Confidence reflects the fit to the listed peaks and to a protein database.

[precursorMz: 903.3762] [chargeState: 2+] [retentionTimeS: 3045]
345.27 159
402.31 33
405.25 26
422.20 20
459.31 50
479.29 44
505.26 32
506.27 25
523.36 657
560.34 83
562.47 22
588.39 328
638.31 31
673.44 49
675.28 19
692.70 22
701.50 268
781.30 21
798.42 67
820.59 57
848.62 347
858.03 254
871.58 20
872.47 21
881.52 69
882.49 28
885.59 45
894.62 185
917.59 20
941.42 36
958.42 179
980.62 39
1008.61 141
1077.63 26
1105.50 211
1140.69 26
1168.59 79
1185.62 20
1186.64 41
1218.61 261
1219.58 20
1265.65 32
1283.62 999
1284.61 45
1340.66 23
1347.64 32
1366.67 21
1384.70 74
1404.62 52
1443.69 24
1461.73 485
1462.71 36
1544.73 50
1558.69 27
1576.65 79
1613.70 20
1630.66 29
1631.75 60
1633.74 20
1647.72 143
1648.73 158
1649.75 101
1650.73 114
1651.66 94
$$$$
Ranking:
1. [TMT6plex]-DGGELFC[Carbamidomethyl]C[Carbamidomethyl]DTC[Carbamidomethyl]SR | confident
Modified residues: a TMT 6/10/11-plex tag on the N-terminus, carbamidomethylation on C7, carbamidomethylation on C8 and carbamidomethylation on C11; Elemental formula: C68[13C]4H113N20[15N]O27S3; Monoisotopic mass: 1804.7381 Da; Neutral mass: 1804.738 Da; Residues whose order the peaks leave open: none
Peak labels:
422.20	y3
523.36	y4
638.31	y5
798.42	y6
958.42	y7
1105.50	y8
1218.61	y9
1347.64	y10
1404.62	y11
1461.73	y12
345.27	b1
402.31	b2
459.31	b3
588.39	b4
701.50	b5
848.62	b6
1008.61	b7
1168.59	b8
1283.62	b9
1384.70	b10
1544.73	b11
1631.75	b12
405.25	y3-NH3
505.26	y4-H2O
781.30	y6-NH3
941.42	y7-NH3
1443.69	y12-H2O
1265.65	b9-H2O
1366.67	b10-H2O
1613.70	b12-H2O
560.34	a4
673.44	a5
820.59	a6
980.62	a7
1140.69	a8
894.62	precursor-H2O++
1219.58	y9 M+1
1284.61	b9 M+1
1462.71	y12 M+1

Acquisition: The biological material was derived from Homo sapiens. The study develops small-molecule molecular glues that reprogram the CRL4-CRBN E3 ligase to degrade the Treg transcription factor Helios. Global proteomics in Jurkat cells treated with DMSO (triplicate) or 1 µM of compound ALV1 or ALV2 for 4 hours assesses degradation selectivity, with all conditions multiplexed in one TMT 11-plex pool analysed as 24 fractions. Experimental condition: run type: fraction series; strain: Jurkat; material: cells; health: T-cell acute lymphoblastic leukemia cell line; time: 4 hours; tmt channels: vehicle (DMSO) x3, ALV1 1 µM, ALV2 1 µM; fraction: 18. Protease used: trypsin. Fragment spectra were generated by CID and measured on Orbitrap Fusion Lumos. Fragments were measured at unit resolution, so match them within 0.5 m/z.